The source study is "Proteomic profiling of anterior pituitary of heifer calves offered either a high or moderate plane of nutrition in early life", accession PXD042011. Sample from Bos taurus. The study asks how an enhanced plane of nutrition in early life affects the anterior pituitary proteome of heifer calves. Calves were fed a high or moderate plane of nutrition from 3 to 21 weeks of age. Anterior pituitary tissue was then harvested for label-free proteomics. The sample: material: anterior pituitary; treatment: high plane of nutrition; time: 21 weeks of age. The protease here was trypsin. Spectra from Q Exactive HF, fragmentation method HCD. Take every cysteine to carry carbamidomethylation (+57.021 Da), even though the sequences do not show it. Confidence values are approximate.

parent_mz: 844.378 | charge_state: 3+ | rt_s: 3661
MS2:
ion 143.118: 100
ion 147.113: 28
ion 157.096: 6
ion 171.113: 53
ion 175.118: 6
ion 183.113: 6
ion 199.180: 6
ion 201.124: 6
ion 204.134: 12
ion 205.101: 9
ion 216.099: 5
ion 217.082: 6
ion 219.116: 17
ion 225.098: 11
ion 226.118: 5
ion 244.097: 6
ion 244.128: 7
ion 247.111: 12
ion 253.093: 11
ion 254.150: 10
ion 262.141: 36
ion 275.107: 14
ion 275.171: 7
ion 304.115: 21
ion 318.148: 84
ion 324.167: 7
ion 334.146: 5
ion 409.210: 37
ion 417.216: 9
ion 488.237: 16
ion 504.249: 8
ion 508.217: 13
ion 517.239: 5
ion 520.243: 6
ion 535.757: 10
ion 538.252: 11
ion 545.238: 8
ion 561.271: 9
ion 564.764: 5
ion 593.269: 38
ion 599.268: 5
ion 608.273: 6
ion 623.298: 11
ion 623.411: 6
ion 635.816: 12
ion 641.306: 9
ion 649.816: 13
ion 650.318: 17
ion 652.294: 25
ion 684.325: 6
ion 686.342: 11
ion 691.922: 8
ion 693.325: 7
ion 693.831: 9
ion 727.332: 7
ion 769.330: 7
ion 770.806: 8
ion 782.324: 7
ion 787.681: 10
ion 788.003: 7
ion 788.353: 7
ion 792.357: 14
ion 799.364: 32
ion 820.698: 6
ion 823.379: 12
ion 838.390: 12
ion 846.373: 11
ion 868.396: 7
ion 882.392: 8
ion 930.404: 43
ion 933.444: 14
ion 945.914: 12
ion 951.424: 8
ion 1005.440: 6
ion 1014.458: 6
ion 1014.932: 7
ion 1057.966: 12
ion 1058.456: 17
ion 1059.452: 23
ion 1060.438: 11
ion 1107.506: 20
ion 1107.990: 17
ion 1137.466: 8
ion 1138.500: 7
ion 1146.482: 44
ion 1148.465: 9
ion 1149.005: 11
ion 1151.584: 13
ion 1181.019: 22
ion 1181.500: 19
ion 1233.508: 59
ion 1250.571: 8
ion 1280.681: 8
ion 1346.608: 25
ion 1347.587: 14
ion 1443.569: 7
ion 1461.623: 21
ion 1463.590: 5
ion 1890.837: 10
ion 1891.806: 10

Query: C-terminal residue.
Lysine, i.e. K.

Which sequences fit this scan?
AVM[Oxidation]VSHYIH[Oxidation]DLSSEMFNEFDK
ID confidence: firm, 98%

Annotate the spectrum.
a2 = 143.118; y1 = 147.113; b2 = 171.113; int(LS-18) = 183.113; int(LS) = 201.124; int(SE) = 217.082; int(VM[Oxidation]-28) = 219.116; int(SH) = 225.098; y2-18 = 244.128; int(VM[Oxidation]) = 247.111; b3-64 = 254.150; y2 = 262.141; int(SSE) = 304.115; b3 = 318.148; int(VSH) = 324.167; int(M[Oxidation]VS) = 334.146; y3 = 409.210; b4 = 417.216; b5 = 504.249; y4-18 = 520.243; b9(2+) = 535.757; y4 = 538.252; int(YIH[Oxidation]D) = 545.238; b10(2+) = 593.269; b6-18 = 623.298; b6 = 641.306; b11(2+) = 649.816; b11(2+) iso1 = 650.318; y5 = 652.294; b12-18(2+) = 684.325; b12(2+) = 693.325; b12(2+) iso1 = 693.831; y6-17 = 782.324; y19(3+) = 787.681; b14-18(2+) = 792.357; y6 = 799.364; y20(3+) = 820.698; p-18(3+) = 838.390; y7 = 930.404; y15(2+) = 945.914; y16-18(2+) = 1005.440; y16(2+) = 1014.458; y17(2+) = 1057.966; y8 = 1059.452; y18(2+) = 1107.506; y9 = 1146.482; y19(2+) = 1181.019; y10 = 1233.508; y11 = 1346.608; y12 = 1461.623; y15 = 1890.837